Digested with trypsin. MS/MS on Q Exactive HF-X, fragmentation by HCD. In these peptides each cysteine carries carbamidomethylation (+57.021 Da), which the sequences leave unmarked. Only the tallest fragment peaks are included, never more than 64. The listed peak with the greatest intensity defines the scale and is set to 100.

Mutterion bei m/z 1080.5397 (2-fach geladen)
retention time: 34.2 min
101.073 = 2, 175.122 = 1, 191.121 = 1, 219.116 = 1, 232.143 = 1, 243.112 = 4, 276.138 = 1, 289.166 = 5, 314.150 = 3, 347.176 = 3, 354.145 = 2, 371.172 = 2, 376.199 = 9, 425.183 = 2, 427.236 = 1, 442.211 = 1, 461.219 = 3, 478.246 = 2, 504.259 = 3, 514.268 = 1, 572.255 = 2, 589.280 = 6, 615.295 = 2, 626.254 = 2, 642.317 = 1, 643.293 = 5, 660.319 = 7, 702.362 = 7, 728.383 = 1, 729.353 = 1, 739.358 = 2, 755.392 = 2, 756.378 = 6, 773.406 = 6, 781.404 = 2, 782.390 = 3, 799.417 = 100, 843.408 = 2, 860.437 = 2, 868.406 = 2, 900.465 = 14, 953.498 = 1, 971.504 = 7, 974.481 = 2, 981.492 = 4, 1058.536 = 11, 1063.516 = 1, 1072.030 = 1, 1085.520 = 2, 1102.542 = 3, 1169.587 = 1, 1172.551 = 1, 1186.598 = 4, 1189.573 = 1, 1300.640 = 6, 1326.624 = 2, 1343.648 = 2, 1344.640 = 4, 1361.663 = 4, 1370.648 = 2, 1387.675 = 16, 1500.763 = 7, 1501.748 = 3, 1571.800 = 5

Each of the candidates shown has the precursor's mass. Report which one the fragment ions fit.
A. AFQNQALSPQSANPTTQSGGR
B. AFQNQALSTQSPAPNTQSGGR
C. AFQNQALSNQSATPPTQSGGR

(C)

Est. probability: 99%
Annotated peaks: 101.073: imm(Q), 175.122: y1, 191.121: a2, 219.116: b2, 232.143: y2, 243.112: int(QN), 276.138: int(FQ), 289.166: y3, 314.150: int(NQA), 347.176: b3, 371.172: int(QNQ), 376.199: y4, 427.236: int(NQAL), 442.211: int(QNQA), 461.219: b4, 504.259: y5, 572.255: b5-NH3, 589.280: b5, 643.293: b6-NH3, 660.319: b6, 702.362: y7, 755.392: b7-H2O, 756.378: b7-NH3, 773.406: b7, 781.404: y8-H2O, 782.390: y8-NH3, 799.417: y8, 843.408: b8-NH3, 860.437: b8, 900.465: y9, 953.498: y10-H2O, 971.504: y10, 974.481: b9, 1058.536: y11, 1072.030: p-NH3 2+, 1085.520: b10-NH3, 1102.542: b10, 1172.551: b11-NH3, 1186.598: y12, 1189.573: b11, 1300.640: y13, 1343.648: b13-H2O, 1344.640: b13-NH3, 1361.663: b13, 1370.648: y14-NH3, 1387.675: y14, 1500.763: y15, 1571.800: y16